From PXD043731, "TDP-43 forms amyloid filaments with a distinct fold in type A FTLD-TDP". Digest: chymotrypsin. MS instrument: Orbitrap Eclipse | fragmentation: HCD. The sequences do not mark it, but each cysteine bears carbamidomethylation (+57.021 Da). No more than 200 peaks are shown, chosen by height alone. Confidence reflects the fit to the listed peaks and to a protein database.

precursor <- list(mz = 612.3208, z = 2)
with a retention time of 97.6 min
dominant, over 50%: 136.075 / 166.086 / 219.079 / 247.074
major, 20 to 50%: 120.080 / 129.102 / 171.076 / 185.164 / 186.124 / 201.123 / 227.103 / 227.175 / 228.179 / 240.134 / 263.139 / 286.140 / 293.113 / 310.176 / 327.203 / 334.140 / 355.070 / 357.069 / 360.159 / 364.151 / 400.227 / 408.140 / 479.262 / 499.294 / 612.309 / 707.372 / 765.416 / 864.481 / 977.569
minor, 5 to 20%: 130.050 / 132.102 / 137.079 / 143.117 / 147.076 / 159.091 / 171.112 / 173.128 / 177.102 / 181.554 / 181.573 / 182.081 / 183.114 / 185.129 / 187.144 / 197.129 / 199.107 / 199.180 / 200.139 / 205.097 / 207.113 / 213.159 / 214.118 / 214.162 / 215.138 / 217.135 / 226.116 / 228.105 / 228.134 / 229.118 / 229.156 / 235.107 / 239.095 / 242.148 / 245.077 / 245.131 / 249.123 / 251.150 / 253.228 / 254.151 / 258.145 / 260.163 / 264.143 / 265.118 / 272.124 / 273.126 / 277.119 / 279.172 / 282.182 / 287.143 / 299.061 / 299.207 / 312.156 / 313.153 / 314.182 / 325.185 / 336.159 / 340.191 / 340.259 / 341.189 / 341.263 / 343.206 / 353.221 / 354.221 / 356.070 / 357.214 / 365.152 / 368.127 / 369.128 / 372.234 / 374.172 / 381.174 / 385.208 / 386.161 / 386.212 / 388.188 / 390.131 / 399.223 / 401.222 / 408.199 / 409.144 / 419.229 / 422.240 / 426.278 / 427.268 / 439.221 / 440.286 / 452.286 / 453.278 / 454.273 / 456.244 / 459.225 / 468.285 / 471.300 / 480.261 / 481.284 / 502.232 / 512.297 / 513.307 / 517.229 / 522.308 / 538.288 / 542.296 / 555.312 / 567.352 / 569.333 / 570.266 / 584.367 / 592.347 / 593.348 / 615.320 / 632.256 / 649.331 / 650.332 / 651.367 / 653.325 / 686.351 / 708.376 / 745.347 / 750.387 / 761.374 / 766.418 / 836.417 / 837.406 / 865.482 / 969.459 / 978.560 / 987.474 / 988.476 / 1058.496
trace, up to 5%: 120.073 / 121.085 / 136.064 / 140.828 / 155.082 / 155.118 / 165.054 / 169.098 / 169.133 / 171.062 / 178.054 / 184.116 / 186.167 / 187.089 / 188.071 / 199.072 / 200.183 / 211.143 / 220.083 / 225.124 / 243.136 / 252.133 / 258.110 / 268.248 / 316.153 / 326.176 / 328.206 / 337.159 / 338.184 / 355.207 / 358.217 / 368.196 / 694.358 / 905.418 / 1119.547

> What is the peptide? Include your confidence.
DMLVNIVEKY [very high, 99%]

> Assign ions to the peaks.
136.08  Y immonium
137.08  Y immonium isotope
182.08  y_1
219.08  a_2
220.08  a_2 isotope
247.07  b_2
310.18  y_2
327.20  int(LVN)
328.21  int(LVN) isotope
357.21  int(VEK)
360.16  b_3
439.22  y_3
440.29  int(LVNI)
456.24  int(NIVE)
459.23  b_4
538.29  y_4
651.37  y_5
686.35  b_6
765.42  y_6
766.42  y_6 isotope
864.48  y_7
865.48  y_7 isotope
977.57  y_8

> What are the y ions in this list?
y1, y2, y3, y4, y5, y6, y7 and y8.

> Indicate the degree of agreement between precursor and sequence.
The theoretical m/z is 612.3207, which gives an error of +0.2 ppm.

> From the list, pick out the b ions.
b2, b3, b4 and b6.

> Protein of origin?
Bleomycin hydrolase (BLMH, Q13867), residues 148 to 157.